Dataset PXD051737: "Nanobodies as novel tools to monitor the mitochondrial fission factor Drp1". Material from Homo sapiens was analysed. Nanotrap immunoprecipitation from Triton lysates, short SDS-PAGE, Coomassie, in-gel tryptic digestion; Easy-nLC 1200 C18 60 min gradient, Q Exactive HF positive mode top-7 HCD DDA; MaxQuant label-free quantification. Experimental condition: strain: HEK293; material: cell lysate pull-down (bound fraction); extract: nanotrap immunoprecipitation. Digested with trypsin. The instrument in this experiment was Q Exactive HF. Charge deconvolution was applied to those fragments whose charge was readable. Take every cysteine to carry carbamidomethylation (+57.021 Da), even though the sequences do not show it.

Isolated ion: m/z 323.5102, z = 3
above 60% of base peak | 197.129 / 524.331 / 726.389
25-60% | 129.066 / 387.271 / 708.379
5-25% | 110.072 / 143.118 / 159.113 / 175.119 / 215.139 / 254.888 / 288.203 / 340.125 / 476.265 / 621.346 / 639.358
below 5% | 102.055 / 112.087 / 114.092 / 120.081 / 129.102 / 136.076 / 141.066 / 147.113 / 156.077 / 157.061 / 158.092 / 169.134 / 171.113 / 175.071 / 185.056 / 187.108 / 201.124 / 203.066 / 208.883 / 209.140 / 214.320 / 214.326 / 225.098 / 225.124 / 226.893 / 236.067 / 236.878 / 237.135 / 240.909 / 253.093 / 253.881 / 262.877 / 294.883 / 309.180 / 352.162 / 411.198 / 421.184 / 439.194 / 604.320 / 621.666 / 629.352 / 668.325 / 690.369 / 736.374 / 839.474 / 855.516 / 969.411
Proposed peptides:
1. EISDHVLR, firm, 99%
Calculated mass: 967.5087 Da
Cleavages seen: 7 of 7
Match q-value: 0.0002
Protein: DNA replication licensing factor MCM3 (MCM3, P25205)
Protein positions: 496-503
Precursor neutral mass: 967.509 Da
Order taken from the database: none
Annotation: {"102.055": "a1", "110.072": "Imm-H", "112.087": "Imm-R-NH3", "158.092": "y1-NH3", "175.071": "internal SD-CO", "175.119": "y1", "185.056": "internal SD-H2O", "201.124": "internal IS", "203.066": "internal SD", "209.140": "internal HV-CO", "215.139": "a2", "225.098": "internal DH-CO", "225.124": "b2-H2O", "237.135": "internal HV", "253.093": "internal DH", "288.203": "y2", "340.125": "internal SDH", "352.162": "internal DHV", "387.271": "y3", "439.194": "internal SDHV", "524.331": "y4", "621.346": "y5-H2O", "639.358": "y5", "708.379": "y6-H2O", "726.389": "y6", "839.474": "y7"}